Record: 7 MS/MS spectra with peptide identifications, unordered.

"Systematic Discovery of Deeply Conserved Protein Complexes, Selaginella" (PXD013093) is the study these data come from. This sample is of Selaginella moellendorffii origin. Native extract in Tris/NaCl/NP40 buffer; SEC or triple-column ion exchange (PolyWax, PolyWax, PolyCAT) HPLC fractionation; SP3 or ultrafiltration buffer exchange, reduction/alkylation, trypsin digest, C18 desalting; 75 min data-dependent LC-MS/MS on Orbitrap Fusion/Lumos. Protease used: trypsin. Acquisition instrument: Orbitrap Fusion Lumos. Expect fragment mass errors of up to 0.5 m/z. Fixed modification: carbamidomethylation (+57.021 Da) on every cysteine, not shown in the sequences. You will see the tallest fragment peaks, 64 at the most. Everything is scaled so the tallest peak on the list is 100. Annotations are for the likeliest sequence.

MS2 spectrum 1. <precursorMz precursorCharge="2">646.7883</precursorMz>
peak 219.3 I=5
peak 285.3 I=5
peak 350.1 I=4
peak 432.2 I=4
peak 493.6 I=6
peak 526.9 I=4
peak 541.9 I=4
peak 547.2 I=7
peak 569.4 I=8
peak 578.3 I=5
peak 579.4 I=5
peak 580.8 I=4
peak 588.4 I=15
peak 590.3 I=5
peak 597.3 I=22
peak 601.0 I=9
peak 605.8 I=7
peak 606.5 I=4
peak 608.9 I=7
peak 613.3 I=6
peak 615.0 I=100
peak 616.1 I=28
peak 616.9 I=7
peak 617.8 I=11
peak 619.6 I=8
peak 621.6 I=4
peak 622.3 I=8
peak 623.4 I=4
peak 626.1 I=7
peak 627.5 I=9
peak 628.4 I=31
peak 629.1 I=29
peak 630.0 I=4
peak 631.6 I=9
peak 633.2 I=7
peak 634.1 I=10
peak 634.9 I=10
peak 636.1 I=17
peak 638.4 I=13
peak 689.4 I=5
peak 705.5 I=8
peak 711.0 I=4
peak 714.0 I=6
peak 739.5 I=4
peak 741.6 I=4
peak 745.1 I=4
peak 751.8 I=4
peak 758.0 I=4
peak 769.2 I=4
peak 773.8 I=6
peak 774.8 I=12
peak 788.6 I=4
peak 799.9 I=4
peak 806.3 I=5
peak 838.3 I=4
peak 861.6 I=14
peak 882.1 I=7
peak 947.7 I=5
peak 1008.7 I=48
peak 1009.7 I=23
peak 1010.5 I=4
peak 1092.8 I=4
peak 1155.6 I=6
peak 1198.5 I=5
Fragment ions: y6 at 588.4, y9 +SGE at 861.6, y10 +F at 1008.7, y11 +M[Oxidation] at 1155.6, b2 +HM[Oxidation] at 285.3, b3 +F at 432.2, b6 +SGE at 705.5, y11-H2O 2+ at 569.4, y10 isotope at 1009.7
Rank 1: HM[Oxidation]FSGEPASASR (strong, 90%)

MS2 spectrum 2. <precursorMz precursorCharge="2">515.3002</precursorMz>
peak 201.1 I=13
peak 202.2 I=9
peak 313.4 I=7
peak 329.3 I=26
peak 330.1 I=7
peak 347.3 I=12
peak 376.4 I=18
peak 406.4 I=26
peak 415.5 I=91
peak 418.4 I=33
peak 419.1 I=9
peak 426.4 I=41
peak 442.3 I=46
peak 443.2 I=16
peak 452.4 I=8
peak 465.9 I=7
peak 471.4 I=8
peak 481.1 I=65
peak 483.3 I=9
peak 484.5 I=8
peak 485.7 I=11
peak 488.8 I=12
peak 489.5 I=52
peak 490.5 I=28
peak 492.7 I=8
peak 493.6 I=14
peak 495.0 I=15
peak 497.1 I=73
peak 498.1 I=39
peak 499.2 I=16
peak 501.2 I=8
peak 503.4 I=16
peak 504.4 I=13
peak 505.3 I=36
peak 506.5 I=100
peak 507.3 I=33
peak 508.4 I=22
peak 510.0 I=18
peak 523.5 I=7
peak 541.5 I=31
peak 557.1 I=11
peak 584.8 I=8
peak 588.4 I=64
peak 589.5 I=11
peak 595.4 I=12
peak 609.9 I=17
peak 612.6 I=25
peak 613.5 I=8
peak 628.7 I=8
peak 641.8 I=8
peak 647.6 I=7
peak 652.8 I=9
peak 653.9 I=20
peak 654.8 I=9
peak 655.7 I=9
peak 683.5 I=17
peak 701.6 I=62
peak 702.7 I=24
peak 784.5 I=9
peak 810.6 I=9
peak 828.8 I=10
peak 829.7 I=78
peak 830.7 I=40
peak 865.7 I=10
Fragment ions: y3 +TVK at 347.3, y4 +A at 418.4, y5 +A at 489.5, y6 +V at 588.4, y7 +I at 701.6, y8 +Q at 829.7, y8 2+ at 415.5, b2 +AE at 201.1, b3 +Q at 329.3, b4 +I at 442.3, b5 +V at 541.5, b6 +A at 612.6, b7 +A at 683.5, b8 +T at 784.5, b5-H2O at 523.5, b6-NH3 at 595.4, b9-H2O at 865.7, p-H2O 2+ at 506.5, b4 isotope at 443.2, y6 isotope at 589.5, b6 isotope at 613.5, y7 isotope at 702.7, y8 isotope at 830.7
Rank 1: AEQIVAATVK (very strong, 99%)

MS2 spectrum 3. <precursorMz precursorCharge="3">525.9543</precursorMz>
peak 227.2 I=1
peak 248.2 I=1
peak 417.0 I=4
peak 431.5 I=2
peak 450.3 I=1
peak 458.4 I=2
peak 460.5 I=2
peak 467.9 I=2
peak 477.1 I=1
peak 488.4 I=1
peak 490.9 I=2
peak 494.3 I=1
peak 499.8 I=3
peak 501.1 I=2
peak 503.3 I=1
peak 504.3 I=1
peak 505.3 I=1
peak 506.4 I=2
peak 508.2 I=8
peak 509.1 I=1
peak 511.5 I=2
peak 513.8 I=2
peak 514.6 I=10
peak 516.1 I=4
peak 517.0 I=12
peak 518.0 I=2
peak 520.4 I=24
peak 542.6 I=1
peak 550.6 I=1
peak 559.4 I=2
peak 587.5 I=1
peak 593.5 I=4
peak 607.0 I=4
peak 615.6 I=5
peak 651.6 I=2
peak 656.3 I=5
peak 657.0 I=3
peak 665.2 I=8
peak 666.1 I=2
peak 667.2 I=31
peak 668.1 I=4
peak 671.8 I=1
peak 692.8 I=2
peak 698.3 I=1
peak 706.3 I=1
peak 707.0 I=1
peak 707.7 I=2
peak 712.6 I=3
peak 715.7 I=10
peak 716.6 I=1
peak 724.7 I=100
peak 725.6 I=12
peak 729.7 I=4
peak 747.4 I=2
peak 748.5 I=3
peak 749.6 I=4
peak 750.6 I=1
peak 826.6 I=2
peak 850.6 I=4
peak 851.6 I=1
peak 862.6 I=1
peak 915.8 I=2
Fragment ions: y11 2+ at 593.5, y12 2+ +F at 667.2, y13 2+ +D at 724.7, b9 2+ at 508.2, b11 2+ +TL at 615.6, b12 2+ +V at 665.2, b13 2+ or y13-H2O 2+ at 715.7, p-H2O 3+ at 520.4
Rank 1: KDFNRPAGETLVTK (very strong, 99%)

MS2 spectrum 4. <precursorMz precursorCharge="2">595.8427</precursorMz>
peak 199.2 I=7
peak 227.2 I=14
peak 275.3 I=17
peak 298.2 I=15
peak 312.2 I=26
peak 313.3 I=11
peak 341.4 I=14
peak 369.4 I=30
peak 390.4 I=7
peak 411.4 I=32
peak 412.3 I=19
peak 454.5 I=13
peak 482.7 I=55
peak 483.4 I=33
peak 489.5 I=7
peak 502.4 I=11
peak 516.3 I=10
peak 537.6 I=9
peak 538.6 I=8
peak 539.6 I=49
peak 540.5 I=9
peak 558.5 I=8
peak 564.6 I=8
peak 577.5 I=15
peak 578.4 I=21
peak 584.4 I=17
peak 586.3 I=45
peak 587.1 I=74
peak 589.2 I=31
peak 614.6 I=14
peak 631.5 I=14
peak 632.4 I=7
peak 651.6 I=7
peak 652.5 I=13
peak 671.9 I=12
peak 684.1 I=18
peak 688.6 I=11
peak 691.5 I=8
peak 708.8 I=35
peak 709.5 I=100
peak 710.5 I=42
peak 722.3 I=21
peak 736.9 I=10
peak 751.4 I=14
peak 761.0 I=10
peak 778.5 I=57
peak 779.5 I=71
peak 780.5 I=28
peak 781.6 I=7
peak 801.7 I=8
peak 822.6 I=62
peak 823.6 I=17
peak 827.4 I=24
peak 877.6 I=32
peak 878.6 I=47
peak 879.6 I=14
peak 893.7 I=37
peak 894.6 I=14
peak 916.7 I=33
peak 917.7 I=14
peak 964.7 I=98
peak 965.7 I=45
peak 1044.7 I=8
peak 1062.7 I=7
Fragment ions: y2 +KK at 275.3, y3 +D at 390.4, y5 +FD at 652.5, y6 +G at 709.5, y7 +L at 822.6, y8 +A at 893.7, y9 +A at 964.7, b2 +IL at 227.2, b4 +AA at 369.4, b6 +LG at 539.6, b8 +FD at 801.7, b9 +D at 916.7, b10 +K at 1044.7, y6-H2O at 691.5, a4 at 341.4, p-H2O 2+ at 587.1, b6 isotope at 540.5, y6 isotope at 710.5, y7 isotope at 823.6, y8 isotope at 894.6, b9 isotope at 917.7, y9 isotope at 965.7
Rank 1: ILAALGFDDKK (very strong, 99%)

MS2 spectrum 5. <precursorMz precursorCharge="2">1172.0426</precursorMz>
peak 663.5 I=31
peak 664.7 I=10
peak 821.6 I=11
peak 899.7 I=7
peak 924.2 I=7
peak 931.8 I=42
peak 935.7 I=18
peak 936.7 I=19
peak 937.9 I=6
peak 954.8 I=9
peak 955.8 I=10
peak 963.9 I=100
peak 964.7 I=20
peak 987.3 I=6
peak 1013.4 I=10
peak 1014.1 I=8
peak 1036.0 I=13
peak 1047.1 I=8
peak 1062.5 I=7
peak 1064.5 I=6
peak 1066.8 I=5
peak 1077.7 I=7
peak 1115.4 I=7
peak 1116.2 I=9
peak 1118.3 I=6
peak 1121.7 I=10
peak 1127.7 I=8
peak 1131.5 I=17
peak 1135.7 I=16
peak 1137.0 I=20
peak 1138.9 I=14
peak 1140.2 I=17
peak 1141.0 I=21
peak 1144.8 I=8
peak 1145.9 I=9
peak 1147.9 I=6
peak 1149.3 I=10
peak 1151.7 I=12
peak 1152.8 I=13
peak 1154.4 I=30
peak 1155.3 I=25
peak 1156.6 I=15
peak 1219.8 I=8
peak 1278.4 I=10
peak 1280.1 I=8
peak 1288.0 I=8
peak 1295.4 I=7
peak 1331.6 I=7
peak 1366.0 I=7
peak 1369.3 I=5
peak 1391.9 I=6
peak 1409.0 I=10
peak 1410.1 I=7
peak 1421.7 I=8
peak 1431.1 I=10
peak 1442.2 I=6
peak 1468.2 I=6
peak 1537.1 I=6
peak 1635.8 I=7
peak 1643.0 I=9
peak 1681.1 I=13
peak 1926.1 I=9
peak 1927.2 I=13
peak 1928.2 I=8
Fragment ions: y5 at 663.5, y7 +GT at 821.6, y8 +N at 935.7, y10 +TV at 1135.7, y15 at 1643.0, y18 +PGE at 1926.1, y18 2+ at 963.9, y19 2+ +V at 1013.4, b14 at 1409.0, b17 +NGT at 1681.1, y18-H2O 2+ at 954.8, b14-NH3 at 1391.9, y5 isotope at 664.7, b14 isotope at 1410.1
Rank 1: FGNVPGEGM[Oxidation]M[Oxidation]GVTVNGTPEYVR (strong, 90%)

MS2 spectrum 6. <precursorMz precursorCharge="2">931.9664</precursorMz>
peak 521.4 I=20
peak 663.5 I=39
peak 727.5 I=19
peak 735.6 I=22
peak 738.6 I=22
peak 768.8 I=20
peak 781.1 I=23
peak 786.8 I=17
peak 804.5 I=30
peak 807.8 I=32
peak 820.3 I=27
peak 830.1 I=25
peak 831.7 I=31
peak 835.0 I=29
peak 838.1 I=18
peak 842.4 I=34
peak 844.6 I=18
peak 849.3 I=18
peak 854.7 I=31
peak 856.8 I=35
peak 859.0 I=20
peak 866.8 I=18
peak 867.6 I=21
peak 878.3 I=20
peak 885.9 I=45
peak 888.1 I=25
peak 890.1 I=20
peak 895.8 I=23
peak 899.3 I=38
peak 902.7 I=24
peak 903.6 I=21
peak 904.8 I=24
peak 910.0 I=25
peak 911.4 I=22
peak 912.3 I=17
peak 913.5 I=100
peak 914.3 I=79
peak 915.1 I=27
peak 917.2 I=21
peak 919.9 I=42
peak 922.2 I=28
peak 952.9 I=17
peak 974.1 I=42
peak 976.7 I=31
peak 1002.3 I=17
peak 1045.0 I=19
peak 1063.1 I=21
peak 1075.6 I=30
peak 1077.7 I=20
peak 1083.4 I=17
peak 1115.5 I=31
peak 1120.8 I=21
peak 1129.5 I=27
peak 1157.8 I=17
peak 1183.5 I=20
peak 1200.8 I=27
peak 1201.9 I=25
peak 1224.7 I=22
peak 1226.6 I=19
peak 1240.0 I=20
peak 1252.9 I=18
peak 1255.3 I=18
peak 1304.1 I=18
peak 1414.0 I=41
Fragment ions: y5 at 521.4, y7 +AA at 663.5, y10 +ELA at 976.7, y11 +T at 1077.7, y13 +LI at 1304.1, b7 at 786.8, b11 at 1200.8, b14 +AAA at 1414.0, b11 isotope at 1201.9
Rank 1: DEVSELITELAAAASSEK (strong, 90%)

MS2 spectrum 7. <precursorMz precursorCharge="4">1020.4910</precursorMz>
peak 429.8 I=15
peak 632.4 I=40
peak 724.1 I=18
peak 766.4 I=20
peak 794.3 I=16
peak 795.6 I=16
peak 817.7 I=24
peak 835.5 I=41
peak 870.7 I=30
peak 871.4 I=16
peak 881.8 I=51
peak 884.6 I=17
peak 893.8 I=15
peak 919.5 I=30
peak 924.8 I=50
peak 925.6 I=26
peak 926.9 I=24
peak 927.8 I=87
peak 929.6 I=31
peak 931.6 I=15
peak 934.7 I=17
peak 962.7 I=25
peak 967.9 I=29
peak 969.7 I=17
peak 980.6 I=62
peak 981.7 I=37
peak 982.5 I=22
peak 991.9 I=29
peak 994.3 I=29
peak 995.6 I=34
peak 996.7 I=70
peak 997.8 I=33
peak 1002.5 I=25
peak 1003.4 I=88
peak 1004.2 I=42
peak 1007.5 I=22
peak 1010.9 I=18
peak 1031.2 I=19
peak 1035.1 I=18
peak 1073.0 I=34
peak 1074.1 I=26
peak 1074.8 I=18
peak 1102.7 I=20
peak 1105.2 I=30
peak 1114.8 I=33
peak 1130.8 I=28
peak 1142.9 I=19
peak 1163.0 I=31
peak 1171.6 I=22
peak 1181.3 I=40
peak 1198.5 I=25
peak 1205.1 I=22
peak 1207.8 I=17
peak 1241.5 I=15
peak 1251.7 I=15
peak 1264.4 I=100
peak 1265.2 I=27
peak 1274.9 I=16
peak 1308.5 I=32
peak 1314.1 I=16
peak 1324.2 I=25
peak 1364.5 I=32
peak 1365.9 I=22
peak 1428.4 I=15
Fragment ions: y4 at 632.4, y5 +Y at 795.6, y7 +AE at 995.6, y15 2+ at 870.7, y24 2+ at 1364.5, b9 at 980.6, b21-H2O 2+ at 1105.2, b9 isotope at 981.7
Rank 1: GAM[Oxidation]EYTIVVAETANSPATLQYLAPYTGAALAEYFM[Oxidation]YR (strong, 90%)